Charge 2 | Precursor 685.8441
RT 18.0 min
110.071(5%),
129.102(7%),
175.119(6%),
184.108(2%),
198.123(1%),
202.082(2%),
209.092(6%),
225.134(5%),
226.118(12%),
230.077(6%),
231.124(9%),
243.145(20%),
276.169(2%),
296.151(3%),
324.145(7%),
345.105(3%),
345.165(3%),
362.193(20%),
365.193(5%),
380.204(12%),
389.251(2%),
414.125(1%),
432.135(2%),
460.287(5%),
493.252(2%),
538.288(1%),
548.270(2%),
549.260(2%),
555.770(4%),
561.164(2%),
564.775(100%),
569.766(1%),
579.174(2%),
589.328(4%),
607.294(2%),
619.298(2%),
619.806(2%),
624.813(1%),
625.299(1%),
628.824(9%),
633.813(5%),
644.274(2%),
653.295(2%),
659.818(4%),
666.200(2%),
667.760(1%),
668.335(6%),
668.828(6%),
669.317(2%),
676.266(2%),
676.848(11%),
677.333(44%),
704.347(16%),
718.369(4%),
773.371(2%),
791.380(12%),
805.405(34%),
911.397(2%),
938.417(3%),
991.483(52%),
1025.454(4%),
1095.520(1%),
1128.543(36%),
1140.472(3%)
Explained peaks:
  564.775 y9++
  991.483 y8
  677.333 prec-NH3++
  1128.543 y9
  805.405 y7
  243.145 b2
  362.193 b3-H2O
  380.204 b3
  226.118 b2-NH3
  628.824 y10++
  324.145 HW internal
  175.119 y1
  225.134 b2-H2O
  110.071 imm. H
  460.287 y4
  718.369 y6
  555.770 y9-H2O++
  589.328 y5
  296.151 HW-CO internal
  549.260 b4-NH3
  276.169 y2
  389.251 y3
  911.397 b7
  1095.520 b9
Interpretation: NKHWSEEAITR
Conf.: very strong, 99%
Mods: none
Formula: C59H91N19O19
Calculated mass: 1369.6739 Da
Precursor mass error: -0.2 ppm
Share of listed intensity explained: 73%
Observed mass: 1369.674 Da
Residues the ladder does not order: none

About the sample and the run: Experimental condition: run type: standard. The experiment used HCD for fragmentation. The peptides are synthetic standards.